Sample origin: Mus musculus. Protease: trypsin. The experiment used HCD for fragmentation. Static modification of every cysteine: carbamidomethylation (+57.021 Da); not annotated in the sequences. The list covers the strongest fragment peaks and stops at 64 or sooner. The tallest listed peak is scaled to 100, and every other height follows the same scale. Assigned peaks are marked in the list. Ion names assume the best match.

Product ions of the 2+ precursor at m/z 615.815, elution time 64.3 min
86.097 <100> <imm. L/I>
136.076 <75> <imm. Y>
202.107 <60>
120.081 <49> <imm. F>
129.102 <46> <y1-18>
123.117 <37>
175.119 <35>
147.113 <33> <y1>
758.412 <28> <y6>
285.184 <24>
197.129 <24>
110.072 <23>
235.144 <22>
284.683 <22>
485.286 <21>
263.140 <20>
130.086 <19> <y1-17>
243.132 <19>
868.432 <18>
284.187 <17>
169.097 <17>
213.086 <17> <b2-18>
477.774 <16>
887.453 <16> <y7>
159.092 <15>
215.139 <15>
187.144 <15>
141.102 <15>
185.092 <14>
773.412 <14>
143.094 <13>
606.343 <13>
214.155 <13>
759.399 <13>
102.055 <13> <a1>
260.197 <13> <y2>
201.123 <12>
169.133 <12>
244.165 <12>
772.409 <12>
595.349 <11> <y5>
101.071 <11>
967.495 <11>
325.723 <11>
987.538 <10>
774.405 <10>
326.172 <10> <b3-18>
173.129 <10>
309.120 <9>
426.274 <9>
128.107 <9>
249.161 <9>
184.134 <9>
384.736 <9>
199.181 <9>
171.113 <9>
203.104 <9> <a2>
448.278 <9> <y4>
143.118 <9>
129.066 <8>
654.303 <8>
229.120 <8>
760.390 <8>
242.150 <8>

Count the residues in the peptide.
It contains 10 residues.

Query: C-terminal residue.
Lysine, K.

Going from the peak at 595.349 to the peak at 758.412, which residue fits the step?
The observed gap, 163.063, agrees with the residue mass of tyrosine (Y), 163.063.

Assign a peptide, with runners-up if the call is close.
ETLEYFSTLK
Estimated confidence: 0.99

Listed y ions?
y1, y2, y4, y5, y6 and y7.

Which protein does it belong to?
Geranylgeranyl transferase type-2 subunit alpha (Rabggta, Q9JHK4), residues 403 to 412.

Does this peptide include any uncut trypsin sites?
There are none.